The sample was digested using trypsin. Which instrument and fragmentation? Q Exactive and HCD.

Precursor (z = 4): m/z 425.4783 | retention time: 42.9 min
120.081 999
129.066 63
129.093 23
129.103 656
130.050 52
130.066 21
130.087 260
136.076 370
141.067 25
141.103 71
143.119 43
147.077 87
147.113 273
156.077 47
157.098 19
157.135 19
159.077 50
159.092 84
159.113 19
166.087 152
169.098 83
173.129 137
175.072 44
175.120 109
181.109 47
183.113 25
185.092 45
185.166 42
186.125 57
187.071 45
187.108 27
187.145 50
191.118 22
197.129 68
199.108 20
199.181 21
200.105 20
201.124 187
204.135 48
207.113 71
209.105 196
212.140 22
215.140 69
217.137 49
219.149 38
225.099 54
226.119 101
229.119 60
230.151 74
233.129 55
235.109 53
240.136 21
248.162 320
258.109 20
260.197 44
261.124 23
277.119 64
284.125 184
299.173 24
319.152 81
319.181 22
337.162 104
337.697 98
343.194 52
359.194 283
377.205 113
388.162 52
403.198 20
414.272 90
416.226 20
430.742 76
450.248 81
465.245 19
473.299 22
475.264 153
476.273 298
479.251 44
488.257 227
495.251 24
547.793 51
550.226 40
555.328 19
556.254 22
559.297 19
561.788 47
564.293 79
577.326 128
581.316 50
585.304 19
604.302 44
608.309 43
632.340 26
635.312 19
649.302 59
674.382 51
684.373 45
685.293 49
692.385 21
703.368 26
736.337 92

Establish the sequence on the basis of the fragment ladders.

Taking the precursor at m/z 425.4783 with its charge of 4+, we get a neutral mass of 1697.884 Da.

y series, C-terminal residue first, counted from water plus a proton (19.018):
y1 147.113: +128.095 = K
y2 248.162: +101.049 = T
y3 377.205: +129.043 = E
y4 476.273: +99.068 = V
y5 577.326: +101.053 = T
Between the last y ion and the whole peptide (MH+): 1121.57 = a gap, left open

Start at 1.007 (a proton) and follow the b series from the N-terminus:
b2 209.105: +208.098 = perhaps A + H (order unknown)
b3 337.162: +128.057 = Q
b4 450.248: +113.086 = L/I
b5 564.293: +114.045 = N
b6 692.385: +128.092 = K

b 692.385 plus y 577.326 differs from the neutral mass plus two protons by 430.19 = a gap, left open

The steps fix [208.098]QLNK[430.19]TVETK, where a mass stands for residues that they leave open. Any L could be I.

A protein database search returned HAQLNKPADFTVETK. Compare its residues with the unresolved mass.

208.098 Da is HA, whose residues add up to 208.096.
430.19 Da is PADF, whose residues add up to 430.185.
The peptide's calculated mass is 1697.874 Da.

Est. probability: 0.99
Assigned peaks: [(147.113, "y1"), (248.162, "y2"), (377.205, "y3"), (476.273, "y4"), (577.326, "y5"), (209.105, "b2"), (337.162, "b3"), (450.248, "b4"), (564.293, "b5"), (692.385, "b6"), (430.742, "b8^2+"), (488.257, "b9^2+"), (561.788, "b10^2+"), (129.103, "y1-H2O"), (130.087, "y1-NH3"), (230.151, "y2-H2O"), (359.194, "y3-H2O"), (495.251, "y9-H2O^2+"), (559.297, "y10-H2O^2+"), (319.152, "b3-H2O"), (674.382, "b6-H2O"), (479.251, "b9-H2O^2+"), (181.109, "a2"), (141.103, "PA-CO internal"), (159.077, "AD-CO internal"), (169.098, "PA internal"), (173.129, "TV-CO internal"), (183.113, "TV-H2O internal"), (187.071, "AD internal"), (200.105, "AQ internal"), (201.124, "TV internal"), (229.119, "VE internal"), (284.125, "PAD internal"), (120.081, "imm(F)")]